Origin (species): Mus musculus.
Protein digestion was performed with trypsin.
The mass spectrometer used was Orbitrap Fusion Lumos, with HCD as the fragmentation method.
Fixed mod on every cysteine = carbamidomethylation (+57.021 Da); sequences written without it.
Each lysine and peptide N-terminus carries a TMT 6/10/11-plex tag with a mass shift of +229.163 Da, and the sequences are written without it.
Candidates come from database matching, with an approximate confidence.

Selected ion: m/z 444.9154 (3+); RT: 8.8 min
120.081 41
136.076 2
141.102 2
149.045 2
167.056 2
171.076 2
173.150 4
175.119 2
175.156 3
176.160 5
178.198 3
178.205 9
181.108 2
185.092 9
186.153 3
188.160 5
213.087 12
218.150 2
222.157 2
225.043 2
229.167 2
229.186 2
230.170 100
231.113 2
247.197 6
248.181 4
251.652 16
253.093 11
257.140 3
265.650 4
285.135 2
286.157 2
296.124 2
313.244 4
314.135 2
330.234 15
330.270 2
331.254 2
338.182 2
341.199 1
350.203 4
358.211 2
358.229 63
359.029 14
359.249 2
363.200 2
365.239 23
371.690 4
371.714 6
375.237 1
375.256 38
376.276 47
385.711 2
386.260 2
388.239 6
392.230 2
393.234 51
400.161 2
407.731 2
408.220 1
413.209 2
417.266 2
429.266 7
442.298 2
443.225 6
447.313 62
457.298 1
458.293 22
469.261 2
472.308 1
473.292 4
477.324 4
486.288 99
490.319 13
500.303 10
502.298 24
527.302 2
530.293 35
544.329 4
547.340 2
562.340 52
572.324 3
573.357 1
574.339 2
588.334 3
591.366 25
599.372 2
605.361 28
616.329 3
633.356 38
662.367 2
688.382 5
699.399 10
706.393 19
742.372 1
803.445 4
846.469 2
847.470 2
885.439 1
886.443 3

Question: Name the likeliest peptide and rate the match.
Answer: YHPDTNK (prob. 99%)

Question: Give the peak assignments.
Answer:
376.28,y1
490.32,y2
591.37,y3
706.39,y4
803.45,y5
393.23,b1
530.29,b2
265.65,b2(2+)
742.37,b4
371.69,b4(2+)
359.25,y1-NH3
472.31,y2-H2O
473.29,y2-NH3
573.36,y3-H2O
574.34,y3-NH3
688.38,y4-H2O
413.21,b5-H2O(2+)
365.24,a1
502.30,a2
296.12,internal PDT-H2O
314.14,internal PDT
136.08,immonium Y
230.17,cleaved tag

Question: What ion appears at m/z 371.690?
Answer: m/z 371.690 is identified as b4(2+), representing the first 4 residues (YHPD), charge 2+.

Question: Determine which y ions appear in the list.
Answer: y1, y2, y3, y4 and y5.

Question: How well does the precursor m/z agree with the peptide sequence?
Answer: The deviation from the calculated m/z of 444.9153 is +0.3 ppm.